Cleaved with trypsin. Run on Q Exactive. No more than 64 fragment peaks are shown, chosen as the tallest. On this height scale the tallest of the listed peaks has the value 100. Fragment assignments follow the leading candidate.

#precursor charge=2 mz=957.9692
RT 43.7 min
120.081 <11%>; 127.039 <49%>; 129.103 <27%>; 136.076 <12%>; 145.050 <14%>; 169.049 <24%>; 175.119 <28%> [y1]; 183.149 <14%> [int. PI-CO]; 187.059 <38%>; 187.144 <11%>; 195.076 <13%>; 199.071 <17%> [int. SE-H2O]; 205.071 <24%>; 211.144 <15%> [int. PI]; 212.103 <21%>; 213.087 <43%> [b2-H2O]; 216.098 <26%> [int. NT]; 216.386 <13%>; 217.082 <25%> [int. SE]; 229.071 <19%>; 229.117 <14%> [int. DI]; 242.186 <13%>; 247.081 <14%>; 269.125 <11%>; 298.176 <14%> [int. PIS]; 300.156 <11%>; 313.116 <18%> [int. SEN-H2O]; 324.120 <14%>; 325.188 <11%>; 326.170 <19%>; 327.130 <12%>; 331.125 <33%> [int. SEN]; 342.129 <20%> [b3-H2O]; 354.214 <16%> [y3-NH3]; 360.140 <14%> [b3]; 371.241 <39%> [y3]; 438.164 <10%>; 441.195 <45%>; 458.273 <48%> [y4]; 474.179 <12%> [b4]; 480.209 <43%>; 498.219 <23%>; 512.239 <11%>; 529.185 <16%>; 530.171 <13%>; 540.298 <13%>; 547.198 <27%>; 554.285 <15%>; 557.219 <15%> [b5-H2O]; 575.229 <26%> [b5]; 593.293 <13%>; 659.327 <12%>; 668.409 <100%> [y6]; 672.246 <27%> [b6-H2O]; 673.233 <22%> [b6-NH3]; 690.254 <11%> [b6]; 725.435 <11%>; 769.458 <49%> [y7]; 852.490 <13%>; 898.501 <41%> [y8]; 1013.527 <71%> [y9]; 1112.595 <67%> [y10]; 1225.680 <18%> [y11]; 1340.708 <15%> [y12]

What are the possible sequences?
[+42.0106]-TSENTDIVDETPISPVR
Est. probability: 99%
Could also be: none close

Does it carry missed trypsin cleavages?
No missed sites.

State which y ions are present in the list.
y1, y3, y4, y6, y7, y8, y9, y10, y11 and y12.